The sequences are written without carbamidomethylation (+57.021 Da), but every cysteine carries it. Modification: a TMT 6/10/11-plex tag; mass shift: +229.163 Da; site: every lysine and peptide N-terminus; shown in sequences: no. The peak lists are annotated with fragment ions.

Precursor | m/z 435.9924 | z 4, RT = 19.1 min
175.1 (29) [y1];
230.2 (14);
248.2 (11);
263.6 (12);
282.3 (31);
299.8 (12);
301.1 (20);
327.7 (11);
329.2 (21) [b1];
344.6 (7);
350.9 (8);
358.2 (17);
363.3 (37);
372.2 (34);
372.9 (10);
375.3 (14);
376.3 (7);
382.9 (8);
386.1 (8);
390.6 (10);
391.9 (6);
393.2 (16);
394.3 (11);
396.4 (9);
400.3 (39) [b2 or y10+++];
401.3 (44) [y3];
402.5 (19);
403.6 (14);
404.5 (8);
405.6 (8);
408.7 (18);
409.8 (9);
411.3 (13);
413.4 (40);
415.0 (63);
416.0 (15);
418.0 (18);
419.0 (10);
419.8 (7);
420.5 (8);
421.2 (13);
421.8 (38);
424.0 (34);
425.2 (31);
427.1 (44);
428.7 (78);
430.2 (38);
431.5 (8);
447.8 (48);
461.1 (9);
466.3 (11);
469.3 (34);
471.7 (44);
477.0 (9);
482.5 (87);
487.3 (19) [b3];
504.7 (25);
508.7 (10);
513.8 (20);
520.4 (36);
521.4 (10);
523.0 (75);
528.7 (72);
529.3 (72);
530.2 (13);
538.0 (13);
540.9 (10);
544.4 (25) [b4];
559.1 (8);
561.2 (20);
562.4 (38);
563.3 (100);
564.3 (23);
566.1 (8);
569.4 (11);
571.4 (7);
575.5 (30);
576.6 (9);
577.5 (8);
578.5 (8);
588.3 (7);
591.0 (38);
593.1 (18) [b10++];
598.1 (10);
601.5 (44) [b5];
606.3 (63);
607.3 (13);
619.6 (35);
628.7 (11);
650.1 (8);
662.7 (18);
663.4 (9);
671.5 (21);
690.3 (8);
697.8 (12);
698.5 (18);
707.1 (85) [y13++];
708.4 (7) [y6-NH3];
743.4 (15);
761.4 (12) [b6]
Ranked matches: {"VASGGCVRPARPER": "almost certain"}
Molecular formula: C69[13C]4H126N25[15N]O21S; Matched intensity: 15%; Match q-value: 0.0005; Residues whose order the peaks leave open: A2-S3, V7-A10, P12-E13

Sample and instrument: The specimen is from Homo sapiens. Digestion enzyme: trypsin. The fragmentation method was CID, and the measurements were made on Orbitrap Fusion Lumos. Low-resolution MS/MS; allow 0.5 m/z on fragment masses.